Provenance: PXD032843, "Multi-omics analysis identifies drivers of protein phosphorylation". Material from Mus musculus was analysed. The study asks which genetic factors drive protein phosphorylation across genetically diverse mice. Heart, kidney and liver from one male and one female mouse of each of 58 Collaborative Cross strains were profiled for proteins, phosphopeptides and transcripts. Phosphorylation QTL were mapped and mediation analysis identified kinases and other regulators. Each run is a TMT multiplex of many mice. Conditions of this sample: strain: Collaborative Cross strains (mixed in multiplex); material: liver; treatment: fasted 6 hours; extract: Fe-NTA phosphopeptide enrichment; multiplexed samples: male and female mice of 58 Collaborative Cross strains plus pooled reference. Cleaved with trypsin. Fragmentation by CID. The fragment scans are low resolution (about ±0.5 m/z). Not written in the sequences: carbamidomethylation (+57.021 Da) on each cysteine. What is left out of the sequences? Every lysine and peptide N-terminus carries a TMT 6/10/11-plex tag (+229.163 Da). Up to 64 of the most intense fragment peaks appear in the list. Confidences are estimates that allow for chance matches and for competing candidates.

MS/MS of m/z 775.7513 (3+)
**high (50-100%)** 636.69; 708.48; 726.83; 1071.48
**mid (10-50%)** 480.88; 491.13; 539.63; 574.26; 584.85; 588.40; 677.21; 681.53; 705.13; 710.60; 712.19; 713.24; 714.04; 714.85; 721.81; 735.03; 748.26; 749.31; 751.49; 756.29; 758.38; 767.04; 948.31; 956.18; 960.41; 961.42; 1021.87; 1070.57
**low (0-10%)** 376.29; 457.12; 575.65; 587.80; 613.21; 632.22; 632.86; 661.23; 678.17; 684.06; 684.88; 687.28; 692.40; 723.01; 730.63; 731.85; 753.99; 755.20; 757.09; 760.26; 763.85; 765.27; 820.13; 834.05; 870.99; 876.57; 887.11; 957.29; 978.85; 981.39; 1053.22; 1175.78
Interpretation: NDM[Oxidation]AVPT[Phospho]PPPPPVLPTK
Reliability: 0.99
Other possibilities: none found
Modifications: oxidation on M3 and phosphorylation on T7
Elemental formula: C97[13C]8H172N21[15N]2O31PS
Calculated monoisotopic mass: 2324.2257 Da
Precursor mass error: +2.7 ppm
Intensity explained: 29%
Bonds covered: 8 of 16
Protein: Mediator of RNA polymerase II transcription subunit 15 (Med15, Q924H2)
Protein positions: 598-614
Organism: Mus musculus
Observed mass: 2324.232 Da
Residues whose order the peaks leave open: N1-A4, V5-P6, P10-V13, P15-T16
Assignments:
  376.29 y1
  539.63 y8^2
  574.26 y3
  587.80 y9^2
  636.69 y10^2
  677.21 b4
  678.17 b4 M+1
  687.28 y4
  721.81 b11^2 or b12-H3PO4^2
  726.83 y11^2
  758.38 b5-H2O
  820.13 b13^2